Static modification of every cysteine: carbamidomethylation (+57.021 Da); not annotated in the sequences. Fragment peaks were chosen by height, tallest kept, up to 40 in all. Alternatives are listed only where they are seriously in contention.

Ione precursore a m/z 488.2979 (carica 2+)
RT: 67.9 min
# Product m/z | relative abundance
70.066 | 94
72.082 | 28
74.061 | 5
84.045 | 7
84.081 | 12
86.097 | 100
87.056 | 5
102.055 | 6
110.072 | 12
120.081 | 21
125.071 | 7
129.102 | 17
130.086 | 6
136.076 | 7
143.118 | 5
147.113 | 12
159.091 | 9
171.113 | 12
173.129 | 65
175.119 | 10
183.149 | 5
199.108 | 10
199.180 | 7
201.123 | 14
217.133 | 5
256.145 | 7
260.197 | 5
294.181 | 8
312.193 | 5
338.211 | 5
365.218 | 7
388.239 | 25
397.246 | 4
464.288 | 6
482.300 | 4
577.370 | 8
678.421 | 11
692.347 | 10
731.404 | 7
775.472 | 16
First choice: SIPTLVAFK (0.99)
Mass error: +1.2 ppm
Matched intensity: 81%
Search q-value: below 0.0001
Protein's organism: Myxococcus xanthus
Precursor neutral mass: 974.581 Da
Residues whose order the peaks leave open: S1-I2
Peak assignments:
70.066 → P immonium
72.082 → V immonium
74.061 → T immonium
84.081 → K-NH3 immonium
86.097 → L/I immonium
120.081 → F immonium
129.102 → y1-H2O
130.086 → y1-NH3
143.118 → internal-VA-CO
147.113 → y1
171.113 → internal-VA
173.129 → a2
199.108 → internal-PT
201.123 → b2
294.181 → y2
312.193 → internal-IPT
365.218 → y3
388.239 → y7++
464.288 → y4
482.300 → internal-PTLVA
577.370 → y5
678.421 → y6
775.472 → y7

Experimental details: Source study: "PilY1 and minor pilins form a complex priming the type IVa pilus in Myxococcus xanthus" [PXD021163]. Organism: Myxococcus xanthus DK 1622. Sample details: strain: DK1622 derivative. The digesting enzyme was trypsin. The data come from Q Exactive.